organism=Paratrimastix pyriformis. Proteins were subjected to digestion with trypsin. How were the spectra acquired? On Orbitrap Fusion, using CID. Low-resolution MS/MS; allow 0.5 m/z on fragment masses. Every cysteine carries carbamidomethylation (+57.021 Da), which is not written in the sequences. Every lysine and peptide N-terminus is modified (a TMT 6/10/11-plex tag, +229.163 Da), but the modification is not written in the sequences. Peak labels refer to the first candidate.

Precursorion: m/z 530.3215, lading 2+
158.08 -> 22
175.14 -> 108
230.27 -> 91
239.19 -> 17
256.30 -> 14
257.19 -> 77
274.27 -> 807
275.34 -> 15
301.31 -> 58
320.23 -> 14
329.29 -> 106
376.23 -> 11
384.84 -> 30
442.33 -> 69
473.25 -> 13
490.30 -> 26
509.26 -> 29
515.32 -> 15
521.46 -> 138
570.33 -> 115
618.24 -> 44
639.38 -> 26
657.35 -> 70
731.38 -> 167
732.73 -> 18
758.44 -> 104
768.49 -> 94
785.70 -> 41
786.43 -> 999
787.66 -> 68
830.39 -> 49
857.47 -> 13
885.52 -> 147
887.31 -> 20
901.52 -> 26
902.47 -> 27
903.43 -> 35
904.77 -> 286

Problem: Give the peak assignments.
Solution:
m/z 175.14: y1
m/z 274.27: y2
m/z 490.30: y4
m/z 618.24: y5
m/z 731.38: y6
m/z 329.29: b1
m/z 442.33: b2
m/z 570.33: b3
m/z 657.35: b4
m/z 786.43: b5
m/z 885.52: b6
m/z 158.08: y1-NH3
m/z 257.19: y2-NH3
m/z 473.25: y4-NH3
m/z 639.38: b4-H2O
m/z 768.49: b5-H2O
m/z 301.31: a1
m/z 758.44: a5
m/z 521.46: prec-H2O 2+

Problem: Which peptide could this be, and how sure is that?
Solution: VLQSEVR (secure, 99%)

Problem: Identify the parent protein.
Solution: Proteasome subunit beta (PAPYR_3641, A0ABQ8URA7), residues 83 to 89.